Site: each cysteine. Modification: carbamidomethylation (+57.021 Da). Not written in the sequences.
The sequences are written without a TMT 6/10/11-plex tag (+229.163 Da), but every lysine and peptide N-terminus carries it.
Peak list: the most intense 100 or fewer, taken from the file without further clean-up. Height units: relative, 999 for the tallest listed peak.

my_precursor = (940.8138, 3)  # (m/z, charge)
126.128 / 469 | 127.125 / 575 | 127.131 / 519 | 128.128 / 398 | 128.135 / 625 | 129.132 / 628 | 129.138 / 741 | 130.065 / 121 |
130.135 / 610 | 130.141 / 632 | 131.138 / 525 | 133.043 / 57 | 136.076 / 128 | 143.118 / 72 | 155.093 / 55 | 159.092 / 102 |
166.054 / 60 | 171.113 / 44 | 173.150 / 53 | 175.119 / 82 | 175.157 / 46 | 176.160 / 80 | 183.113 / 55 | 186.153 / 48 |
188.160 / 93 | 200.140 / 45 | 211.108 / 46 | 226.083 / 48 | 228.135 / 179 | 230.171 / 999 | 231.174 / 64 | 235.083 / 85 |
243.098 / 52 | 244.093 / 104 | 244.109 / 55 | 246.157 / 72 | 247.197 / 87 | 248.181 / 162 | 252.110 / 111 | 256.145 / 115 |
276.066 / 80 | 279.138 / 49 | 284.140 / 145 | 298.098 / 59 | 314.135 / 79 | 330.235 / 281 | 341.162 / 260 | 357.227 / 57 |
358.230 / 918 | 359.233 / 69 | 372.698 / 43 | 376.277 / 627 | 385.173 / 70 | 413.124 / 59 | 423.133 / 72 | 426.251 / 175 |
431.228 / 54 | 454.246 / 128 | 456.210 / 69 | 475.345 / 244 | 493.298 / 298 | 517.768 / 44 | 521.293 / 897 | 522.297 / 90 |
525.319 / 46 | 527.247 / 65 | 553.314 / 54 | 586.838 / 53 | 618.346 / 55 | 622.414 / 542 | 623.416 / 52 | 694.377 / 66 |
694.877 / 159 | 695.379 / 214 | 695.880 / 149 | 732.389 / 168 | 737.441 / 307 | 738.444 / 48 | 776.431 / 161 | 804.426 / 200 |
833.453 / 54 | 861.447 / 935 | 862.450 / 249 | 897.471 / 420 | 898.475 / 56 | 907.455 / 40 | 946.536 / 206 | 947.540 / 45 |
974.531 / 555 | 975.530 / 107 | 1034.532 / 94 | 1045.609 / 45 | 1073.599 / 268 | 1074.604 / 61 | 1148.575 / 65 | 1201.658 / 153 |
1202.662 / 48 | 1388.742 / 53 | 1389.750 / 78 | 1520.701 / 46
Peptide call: QYPWGIVQVENENHCDFVK
Match confidence: 0.99
Calculated mass: 2819.4107 Da
Intensity explained: 85%
Bonds covered: 16 of 18
Protein match: Septin-10 (Septin10, Q8C650)
Taxon: Mus musculus
Order taken from the database: E10-E12
Peak annotations: tag reporter (126.128), tag reporter (127.125), tag reporter (127.131), tag reporter (128.128), tag reporter (128.135), tag reporter (129.132), tag reporter (129.138), tag reporter (130.135), tag reporter (130.141), tag reporter (131.138), immonium C(cam) (133.043), immonium Y (136.076), int(GI-CO) (143.118), immonium W (159.092), int(GI) (171.113), int(VQ-CO) (200.140), int(EN-H2O) (226.083), int(VQ) (228.135), intact tag (230.171), intact tag iso1 (231.174), int(EN) (244.093), int(WG) (244.109), int(NH) (252.110), int(PW-CO) (256.145), int(CD) (276.066), int(PW) (284.140), int(HC) (298.098), a1 (330.235), int(PWG) (341.162), b1 (358.230), b1 iso1 (359.233), y1 (376.277), int(HCD) (413.124), int(CDF) (423.133), int(PWGI) (454.246), y2 (475.345), a2 (493.298), y6 2+ (517.768), b2 (521.293), b2 iso1 (522.297), int(PWGIV) (553.314), b3 (618.346), y3 (622.414), y3 iso1 (623.416), y4 (737.441), y4 iso1 (738.444), a4 (776.431), b4 (804.426), a5 (833.453), b5 (861.447), b5 iso1 (862.450), y5 (897.471), y5 iso1 (898.475), a6 (946.536), a6 iso1 (947.540), b6 (974.531), b6 iso1 (975.530), y6 (1034.532), a7 (1045.609), b7 (1073.599), b7 iso1 (1074.604), y7 (1148.575), b8 (1201.658), b8 iso1 (1202.662), y10 (1520.701)

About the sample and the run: Sampled organism(s): Mus musculus. Sample details: material: spinal cord, Triton X-100 insoluble fraction; extract: 0.5% Triton X-100 insoluble fraction. Digestion protease: trypsin. Tandem mass spectra were obtained on Orbitrap Fusion Lumos.